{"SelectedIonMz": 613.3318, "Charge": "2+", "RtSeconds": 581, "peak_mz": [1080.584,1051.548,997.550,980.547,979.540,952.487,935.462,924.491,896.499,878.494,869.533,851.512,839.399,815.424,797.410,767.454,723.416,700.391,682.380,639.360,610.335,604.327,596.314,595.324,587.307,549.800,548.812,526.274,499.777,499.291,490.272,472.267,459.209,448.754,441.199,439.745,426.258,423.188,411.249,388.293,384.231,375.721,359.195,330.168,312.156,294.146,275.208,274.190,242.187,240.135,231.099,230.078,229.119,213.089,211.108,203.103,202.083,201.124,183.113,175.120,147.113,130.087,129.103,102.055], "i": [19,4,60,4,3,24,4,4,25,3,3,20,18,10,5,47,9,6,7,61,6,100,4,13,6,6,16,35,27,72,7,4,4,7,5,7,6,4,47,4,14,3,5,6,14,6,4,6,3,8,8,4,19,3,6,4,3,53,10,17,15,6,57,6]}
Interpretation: EVTEKIS(+27.99)HVR [90%]
Chemical formula: C52H88N16O18
Peak identities: precursor-H2O 2+ = 604.327, y(5) = 639.360, y(8) = 997.550, a(2) = 201.124, y(3) = 411.249, y(6) = 767.454, y(4) = 526.274, y(7) = 896.499, b(8) = 952.487, b(2) = 229.119, y(1) = 175.120, y(9) 2+ = 548.812, y(6) 2+ = 384.231, b(3)-H2O = 312.156, b(7) = 815.424, int. TE = 231.099, y(7) 2+ = 448.754, y(7)-H2O 2+ = 439.745, y(8)-H2O 2+ = 490.272, b(6)-H2O = 682.380, y(2) = 274.190, b(3) = 330.168, b(6) = 700.391, b(2)-H2O = 211.108, a(1) = 102.055, b(5) = 587.307, b(7)-H2O = 797.410, b(4)-H2O = 441.199, int. TEK = 359.195, b(9) = 1051.548, b(4) = 459.209, int. TE-CO = 203.103, int. TE-H2O = 213.089, y(7)-H2O = 878.494, y(6)-NH3 2+ = 375.721, int. KI = 242.187, y(8)-H2O = 979.540

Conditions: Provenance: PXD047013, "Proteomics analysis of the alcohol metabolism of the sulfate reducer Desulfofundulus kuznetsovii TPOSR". The sample analysed here came from Desulfofundulus sp. TPOSR. Sample conditions: strain: TPOSR (DSM 110707); genome: GCF_011393055.1; material: cells; treatment: lactate (20 mM) as electron donor; time: mid-exponential phase. Proteins were subjected to digestion with trypsin. The mass spectrometer used was Orbitrap Exploris 480, with HCD as the fragmentation method.